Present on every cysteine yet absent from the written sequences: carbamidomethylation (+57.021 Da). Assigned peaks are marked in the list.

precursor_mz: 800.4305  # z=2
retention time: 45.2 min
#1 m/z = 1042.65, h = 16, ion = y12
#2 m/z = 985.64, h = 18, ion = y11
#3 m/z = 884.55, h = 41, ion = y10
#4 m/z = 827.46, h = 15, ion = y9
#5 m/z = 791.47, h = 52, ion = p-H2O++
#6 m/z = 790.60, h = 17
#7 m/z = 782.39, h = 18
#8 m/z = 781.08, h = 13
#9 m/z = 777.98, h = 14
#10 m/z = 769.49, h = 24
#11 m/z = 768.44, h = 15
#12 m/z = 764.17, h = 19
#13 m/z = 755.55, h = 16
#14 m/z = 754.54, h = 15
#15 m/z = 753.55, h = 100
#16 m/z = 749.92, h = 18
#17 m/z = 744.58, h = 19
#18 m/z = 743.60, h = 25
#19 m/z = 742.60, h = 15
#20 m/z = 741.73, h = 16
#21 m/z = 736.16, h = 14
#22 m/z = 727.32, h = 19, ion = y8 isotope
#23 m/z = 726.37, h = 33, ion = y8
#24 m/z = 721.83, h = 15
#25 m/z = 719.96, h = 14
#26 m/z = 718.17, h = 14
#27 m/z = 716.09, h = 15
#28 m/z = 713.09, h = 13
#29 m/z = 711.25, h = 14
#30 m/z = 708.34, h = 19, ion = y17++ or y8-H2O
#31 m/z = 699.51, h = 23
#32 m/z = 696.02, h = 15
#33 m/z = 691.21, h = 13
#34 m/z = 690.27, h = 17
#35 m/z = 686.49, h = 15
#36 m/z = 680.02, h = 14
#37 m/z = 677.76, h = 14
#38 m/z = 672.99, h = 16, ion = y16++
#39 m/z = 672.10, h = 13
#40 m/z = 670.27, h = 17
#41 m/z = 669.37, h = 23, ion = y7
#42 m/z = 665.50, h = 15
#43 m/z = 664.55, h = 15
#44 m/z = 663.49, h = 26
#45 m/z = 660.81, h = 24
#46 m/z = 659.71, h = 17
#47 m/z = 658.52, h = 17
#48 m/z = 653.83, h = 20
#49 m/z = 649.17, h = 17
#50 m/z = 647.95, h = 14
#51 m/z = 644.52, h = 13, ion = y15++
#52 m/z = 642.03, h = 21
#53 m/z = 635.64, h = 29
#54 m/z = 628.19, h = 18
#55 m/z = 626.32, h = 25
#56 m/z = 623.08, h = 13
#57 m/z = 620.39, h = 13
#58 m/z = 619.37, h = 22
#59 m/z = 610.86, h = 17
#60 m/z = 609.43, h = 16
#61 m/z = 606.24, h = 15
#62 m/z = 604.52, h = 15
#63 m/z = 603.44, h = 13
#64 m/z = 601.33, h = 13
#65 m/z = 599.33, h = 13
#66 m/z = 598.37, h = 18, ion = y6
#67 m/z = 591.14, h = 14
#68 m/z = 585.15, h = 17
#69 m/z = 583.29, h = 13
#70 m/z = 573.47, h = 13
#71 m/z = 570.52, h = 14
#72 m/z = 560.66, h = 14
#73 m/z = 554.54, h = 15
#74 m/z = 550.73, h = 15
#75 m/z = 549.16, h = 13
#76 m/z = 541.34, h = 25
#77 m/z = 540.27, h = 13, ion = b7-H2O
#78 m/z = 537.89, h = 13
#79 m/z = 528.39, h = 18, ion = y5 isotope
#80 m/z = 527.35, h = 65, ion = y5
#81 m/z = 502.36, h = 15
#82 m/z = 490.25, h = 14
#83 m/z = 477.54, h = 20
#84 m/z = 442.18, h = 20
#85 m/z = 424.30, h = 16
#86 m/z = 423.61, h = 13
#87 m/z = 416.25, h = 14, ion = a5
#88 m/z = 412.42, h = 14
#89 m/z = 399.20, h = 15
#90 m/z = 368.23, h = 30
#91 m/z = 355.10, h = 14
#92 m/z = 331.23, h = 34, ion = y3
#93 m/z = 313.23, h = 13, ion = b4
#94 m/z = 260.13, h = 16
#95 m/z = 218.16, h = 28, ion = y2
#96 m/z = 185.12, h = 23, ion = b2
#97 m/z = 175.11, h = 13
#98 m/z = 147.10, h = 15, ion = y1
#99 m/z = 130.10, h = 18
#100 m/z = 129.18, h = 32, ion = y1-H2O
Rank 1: IAAGMGGGTGTGAAPVIAK (99%)
Chemical formula: C68H118N20O22S; Precursor error: +0.9 ppm; Explained intensity: 28%; Bond coverage: 14 of 18; Measured neutral mass: 1598.846 Da; Specificity: one end was not made by the enzyme; Residues whose order the peaks leave open: I1-A2, M5-G7, P15-V16

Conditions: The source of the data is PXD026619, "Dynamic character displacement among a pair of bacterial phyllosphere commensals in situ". Species listed for the study: Rhizobium sp. Leaf68 and Sphingomonas sp. Leaf257. enzyme=trypsin. Recorded with HCD fragmentation (instrument: Orbitrap Fusion). Expect fragment mass errors of up to 0.5 m/z.